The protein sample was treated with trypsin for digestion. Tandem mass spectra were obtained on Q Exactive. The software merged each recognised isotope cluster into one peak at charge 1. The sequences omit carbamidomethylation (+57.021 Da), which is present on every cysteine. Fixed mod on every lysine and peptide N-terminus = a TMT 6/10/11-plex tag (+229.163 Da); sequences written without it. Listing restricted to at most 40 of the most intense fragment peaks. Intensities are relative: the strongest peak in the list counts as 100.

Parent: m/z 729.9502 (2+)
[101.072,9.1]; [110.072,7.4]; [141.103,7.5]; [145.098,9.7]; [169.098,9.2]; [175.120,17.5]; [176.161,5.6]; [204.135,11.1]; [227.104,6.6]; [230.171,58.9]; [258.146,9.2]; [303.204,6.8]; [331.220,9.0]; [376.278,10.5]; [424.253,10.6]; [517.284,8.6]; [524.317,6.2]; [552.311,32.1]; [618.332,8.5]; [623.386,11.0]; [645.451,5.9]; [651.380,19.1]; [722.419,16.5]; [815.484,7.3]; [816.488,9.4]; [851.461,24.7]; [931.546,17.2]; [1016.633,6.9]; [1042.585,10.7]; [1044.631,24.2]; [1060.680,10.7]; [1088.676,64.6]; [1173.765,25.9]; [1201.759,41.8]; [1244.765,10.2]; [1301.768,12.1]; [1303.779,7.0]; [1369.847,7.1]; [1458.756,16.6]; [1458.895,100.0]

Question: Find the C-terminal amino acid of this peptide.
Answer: Alanine (A)

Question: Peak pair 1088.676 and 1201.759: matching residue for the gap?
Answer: Subtraction gives 113.083, which matches the residue mass of leucine or isoleucine (L/I) (113.084).

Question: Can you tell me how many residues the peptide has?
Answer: 10 residues long.

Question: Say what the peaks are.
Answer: intact tag (230.171); y3+ (258.146); b1+ (331.220); b3+ (517.284); b4+ (618.332); a6+ (1060.680); b6+ (1088.676); a7+ (1173.765); b7+ (1201.759); b9+ (1369.847); parent+ (1458.895)

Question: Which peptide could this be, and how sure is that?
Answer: TGETIKIPAA - 0.99

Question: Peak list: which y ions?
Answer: y3.

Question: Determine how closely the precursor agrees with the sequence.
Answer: Error -0.1 ppm vs. calculated m/z 729.9502.

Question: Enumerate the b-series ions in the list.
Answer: b1, b3, b4, b6, b7 and b9.